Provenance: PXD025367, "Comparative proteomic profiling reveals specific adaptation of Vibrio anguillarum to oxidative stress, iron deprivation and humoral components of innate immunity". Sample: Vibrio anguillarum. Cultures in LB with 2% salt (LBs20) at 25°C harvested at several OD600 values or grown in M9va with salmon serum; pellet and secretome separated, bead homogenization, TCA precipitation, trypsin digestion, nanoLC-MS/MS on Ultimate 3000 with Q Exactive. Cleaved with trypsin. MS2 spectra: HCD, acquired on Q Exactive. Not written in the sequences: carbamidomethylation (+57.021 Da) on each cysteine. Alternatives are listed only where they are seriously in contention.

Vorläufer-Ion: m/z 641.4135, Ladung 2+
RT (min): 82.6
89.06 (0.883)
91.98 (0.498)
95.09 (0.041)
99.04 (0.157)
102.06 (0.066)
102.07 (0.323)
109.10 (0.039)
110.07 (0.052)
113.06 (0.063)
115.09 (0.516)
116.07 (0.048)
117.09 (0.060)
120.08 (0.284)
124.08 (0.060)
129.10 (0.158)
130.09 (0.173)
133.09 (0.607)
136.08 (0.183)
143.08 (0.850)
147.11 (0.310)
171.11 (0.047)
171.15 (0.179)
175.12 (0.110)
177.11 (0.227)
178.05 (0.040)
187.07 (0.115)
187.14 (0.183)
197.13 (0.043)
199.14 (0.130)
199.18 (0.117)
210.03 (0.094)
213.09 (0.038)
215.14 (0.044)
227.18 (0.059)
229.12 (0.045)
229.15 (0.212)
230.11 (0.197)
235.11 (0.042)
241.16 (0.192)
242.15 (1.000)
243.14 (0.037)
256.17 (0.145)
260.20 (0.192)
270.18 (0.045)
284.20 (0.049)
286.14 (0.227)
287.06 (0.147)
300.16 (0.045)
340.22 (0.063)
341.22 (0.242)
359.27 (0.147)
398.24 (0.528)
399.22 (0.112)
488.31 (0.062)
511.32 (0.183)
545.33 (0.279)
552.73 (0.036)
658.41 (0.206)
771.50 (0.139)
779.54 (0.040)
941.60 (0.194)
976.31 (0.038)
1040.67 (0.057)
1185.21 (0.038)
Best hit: [+43.0058]-VVVGLLLGEVIK
Confidence in the match: strong
Other candidates: nothing close
Calculated monoisotopic mass: 1280.8068 Da
Mass error: +4.4 ppm
Backbone bonds with an ion: 11 of 11
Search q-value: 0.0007
Protein: Trigger factor (tig, A0A191W2Z4)
Position in protein: 345-356
Organism: Vibrio anguillarum
Residues whose order the peaks leave open: none
Ions assigned:
89.06 (0.883) (unassigned)
91.98 (0.498) (unassigned)
95.09 (0.041) (unassigned)
99.04 (0.157) (unassigned)
102.06 (0.066) (immonium E)
102.07 (0.323) (unassigned)
109.10 (0.039) (unassigned)
110.07 (0.052) (unassigned)
113.06 (0.063) (unassigned)
115.09 (0.516) (a1)
116.07 (0.048) (unassigned)
117.09 (0.060) (unassigned)
120.08 (0.284) (unassigned)
124.08 (0.060) (unassigned)
129.10 (0.158) (y1-H2O)
130.09 (0.173) (y1-NH3)
133.09 (0.607) (unassigned)
136.08 (0.183) (unassigned)
143.08 (0.850) (b1)
147.11 (0.310) (y1)
171.11 (0.047) (int(GL))
171.15 (0.179) (int(VV-CO))
175.12 (0.110) (unassigned)
177.11 (0.227) (unassigned)
178.05 (0.040) (unassigned)
187.07 (0.115) (int(GE))
187.14 (0.183) (unassigned)
197.13 (0.043) (unassigned)
199.14 (0.130) (int(VV))
199.18 (0.117) (int(LL-CO))
210.03 (0.094) (unassigned)
213.09 (0.038) (unassigned)
215.14 (0.044) (unassigned)
227.18 (0.059) (int(LL))
229.12 (0.045) (int(EV))
229.15 (0.212) (unassigned)
230.11 (0.197) (unassigned)
235.11 (0.042) (unassigned)
241.16 (0.192) (unassigned)
242.15 (1.000) (b2)
243.14 (0.037) (unassigned)
256.17 (0.145) (int(VVG))
260.20 (0.192) (y2)
270.18 (0.045) (int(VGL))
284.20 (0.049) (int(GLL))
286.14 (0.227) (int(GEV))
287.06 (0.147) (unassigned)
300.16 (0.045) (int(LGE))
340.22 (0.063) (unassigned)
341.22 (0.242) (b3)
359.27 (0.147) (y3)
398.24 (0.528) (b4)
399.22 (0.112) (int(LGEV))
488.31 (0.062) (y4)
511.32 (0.183) (b5)
545.33 (0.279) (y5)
552.73 (0.036) (unassigned)
658.41 (0.206) (y6)
771.50 (0.139) (y7)
779.54 (0.040) (unassigned)
941.60 (0.194) (y9)
976.31 (0.038) (unassigned)
1040.67 (0.057) (y10)
1185.21 (0.038) (unassigned)